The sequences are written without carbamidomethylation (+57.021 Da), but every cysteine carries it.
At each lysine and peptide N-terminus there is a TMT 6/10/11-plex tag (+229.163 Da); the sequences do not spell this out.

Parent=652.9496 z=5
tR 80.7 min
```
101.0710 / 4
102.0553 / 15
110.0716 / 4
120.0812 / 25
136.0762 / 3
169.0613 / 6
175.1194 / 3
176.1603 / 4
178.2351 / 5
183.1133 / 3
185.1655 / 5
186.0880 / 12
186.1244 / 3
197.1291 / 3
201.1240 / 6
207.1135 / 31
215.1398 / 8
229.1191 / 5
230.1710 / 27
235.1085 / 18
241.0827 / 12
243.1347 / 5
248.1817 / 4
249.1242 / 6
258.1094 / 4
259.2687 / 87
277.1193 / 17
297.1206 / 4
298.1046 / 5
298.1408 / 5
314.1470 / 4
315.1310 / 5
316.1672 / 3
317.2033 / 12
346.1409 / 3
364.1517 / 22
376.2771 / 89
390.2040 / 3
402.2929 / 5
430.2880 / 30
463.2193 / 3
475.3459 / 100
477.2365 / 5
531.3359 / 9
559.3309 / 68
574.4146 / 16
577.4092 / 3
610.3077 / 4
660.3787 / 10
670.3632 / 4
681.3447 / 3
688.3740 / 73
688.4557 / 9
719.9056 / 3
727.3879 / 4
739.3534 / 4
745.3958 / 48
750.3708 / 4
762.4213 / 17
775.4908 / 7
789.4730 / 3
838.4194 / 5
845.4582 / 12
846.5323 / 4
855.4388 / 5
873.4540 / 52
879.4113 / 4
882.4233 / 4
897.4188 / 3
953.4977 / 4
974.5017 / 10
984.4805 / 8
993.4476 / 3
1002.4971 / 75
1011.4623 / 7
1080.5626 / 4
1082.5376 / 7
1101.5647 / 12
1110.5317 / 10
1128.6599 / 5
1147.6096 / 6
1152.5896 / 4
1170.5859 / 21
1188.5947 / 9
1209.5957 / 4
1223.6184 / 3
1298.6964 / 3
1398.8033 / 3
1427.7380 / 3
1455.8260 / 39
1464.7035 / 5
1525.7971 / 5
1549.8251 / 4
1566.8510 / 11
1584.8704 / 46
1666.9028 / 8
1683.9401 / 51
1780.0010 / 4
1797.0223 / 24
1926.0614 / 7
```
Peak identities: 376.28 (y1) | 475.35 (y2) | 574.41 (y3) | 688.46 (y4) | 775.49 (y5) | 846.53 (y6) | 1128.66 (y9) | 1398.80 (y11) | 1455.83 (y12) | 1584.87 (y13) | 1683.94 (y14) | 1797.02 (y15) | 1926.06 (y16) | 317.20 (b1) | 430.29 (b2) | 559.33 (b3) | 688.37 (b4) | 745.40 (b5) | 873.45 (b6) | 1002.50 (b7) | 1101.56 (b8) | 1188.59 (b9) | 1464.70 (b11) | 719.91 (y12-NH3^2) | 1566.85 (y13-H2O) | 1666.90 (y14-NH3) | 1780.00 (y15-NH3) | 670.36 (b4-H2O) | 727.39 (b5-H2O) | 855.44 (b6-H2O) | 984.48 (b7-H2O) | 1170.59 (b9-H2O) | 402.29 (a2) | 531.34 (a3) | 660.38 (a4) | 845.46 (a6) | 974.50 (a7) | 186.09 (internal-GQ) | 201.12 (internal-EV-CO) | 207.11 (internal-SF-CO) | 215.14 (internal-LE-CO) | 229.12 (internal-EV) | 235.11 (internal-SF) | 243.13 (internal-LE) | 249.12 (internal-FE-CO) | 258.11 (internal-QE) | 277.12 (internal-FE) | 297.12 (internal-EGQ-H2O) | 315.13 (internal-EGQ) | 346.14 (internal-SFE-H2O) | 364.15 (internal-SFE) | 390.20 (internal-FEI) | 463.22 (internal-EVSF) | 477.24 (internal-SFEI) | 101.07 (immonium Q) | 102.06 (immonium E) | 120.08 (immonium F) | 230.17 (intact tag)
Match: SLEEGQEVSFEIVEGNRGPQASNVVK
ID confidence: very high
Elemental formula: C135[13C]8H232N36[15N]2O48
Monoisotopic mass: 3259.7090 Da
Source protein: Cold shock protein CspD (cspD, P51777)
Residues: 40-65
Species: Bacillus subtilis
Order not shown by the fragments: N16-R17, G18-Q20

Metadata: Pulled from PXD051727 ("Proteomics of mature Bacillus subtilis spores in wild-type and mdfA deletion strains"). Sampled organism(s): Bacillus subtilis PY79. Conditions of this sample: strain: PY79; material: mature spores; extract: high pH reversed-phase peptide fraction; fraction: 3. Proteins were subjected to digestion with trypsin. Mass spectrometer used: Orbitrap Fusion.